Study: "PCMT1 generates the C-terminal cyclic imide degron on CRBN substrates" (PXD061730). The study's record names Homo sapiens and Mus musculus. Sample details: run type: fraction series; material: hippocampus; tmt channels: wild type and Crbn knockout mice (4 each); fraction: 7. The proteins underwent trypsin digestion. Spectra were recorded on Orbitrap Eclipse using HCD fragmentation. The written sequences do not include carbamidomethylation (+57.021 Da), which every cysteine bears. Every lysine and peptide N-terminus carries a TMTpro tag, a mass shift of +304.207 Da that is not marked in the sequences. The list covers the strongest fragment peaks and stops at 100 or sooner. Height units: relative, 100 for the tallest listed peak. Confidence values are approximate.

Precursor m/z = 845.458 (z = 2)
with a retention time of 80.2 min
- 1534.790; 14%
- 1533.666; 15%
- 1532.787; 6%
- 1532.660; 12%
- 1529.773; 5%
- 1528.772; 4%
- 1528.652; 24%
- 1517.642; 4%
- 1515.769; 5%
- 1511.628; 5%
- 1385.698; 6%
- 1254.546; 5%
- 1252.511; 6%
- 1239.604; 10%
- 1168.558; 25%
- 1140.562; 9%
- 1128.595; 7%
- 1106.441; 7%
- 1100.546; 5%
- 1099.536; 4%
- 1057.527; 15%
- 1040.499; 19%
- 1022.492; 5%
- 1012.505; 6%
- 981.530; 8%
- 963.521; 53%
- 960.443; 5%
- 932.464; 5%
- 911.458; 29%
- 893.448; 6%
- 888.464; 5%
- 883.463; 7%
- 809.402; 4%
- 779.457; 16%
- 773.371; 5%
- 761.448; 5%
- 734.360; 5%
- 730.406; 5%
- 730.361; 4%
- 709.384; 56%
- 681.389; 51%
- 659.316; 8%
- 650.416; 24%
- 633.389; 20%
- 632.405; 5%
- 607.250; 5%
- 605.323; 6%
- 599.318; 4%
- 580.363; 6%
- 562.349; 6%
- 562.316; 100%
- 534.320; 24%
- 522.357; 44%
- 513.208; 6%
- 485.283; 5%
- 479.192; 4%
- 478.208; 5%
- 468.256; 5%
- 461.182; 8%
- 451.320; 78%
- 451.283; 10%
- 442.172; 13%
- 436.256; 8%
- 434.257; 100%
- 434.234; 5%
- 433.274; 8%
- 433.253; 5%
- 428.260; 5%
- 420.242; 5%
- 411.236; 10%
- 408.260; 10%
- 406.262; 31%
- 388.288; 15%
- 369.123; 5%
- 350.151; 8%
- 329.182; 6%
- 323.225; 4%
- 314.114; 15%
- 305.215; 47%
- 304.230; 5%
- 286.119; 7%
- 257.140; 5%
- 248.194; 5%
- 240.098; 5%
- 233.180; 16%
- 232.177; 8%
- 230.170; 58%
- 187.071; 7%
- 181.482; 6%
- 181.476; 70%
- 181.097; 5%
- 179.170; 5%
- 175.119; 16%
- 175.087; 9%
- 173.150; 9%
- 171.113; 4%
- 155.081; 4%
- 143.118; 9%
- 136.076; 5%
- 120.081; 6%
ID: EQFW(+15.99)EQAK, fairly high, 90%
Chemical formula: C65[13C]14H118N14[15N]4O22; Calculated mass: 1688.9019 Da; Intensity explained: 57%; Backbone bonds with an ion: 7 of 7; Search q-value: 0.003; Residues the ladder does not order: none
Fragment ions: imm. F at 120.081, cleaved tag at 305.215, FW(+15.99) internal at 350.151, a1 at 406.262, b1 at 434.257, y1 at 451.320, FW(+15.99)E-H2O internal at 461.182, QFW(+15.99) internal at 478.208, FW(+15.99)E internal at 479.192, y2 at 522.357, a2 at 534.320, b2 at 562.316, QFW(+15.99)E internal at 607.250, y3-H2O at 632.405, y3-NH3 at 633.389, y3 at 650.416, a3 at 681.389, b3 at 709.384, y4-H2O at 761.448, y4 at 779.457, a4 at 883.463, b4-H2O at 893.448, b4 at 911.458, y5-H2O at 963.521, y5 at 981.530, a5 at 1012.505, b5-H2O at 1022.492, b5 at 1040.499, y6 at 1128.595, a6 at 1140.562, b6 at 1168.558, b7 at 1239.604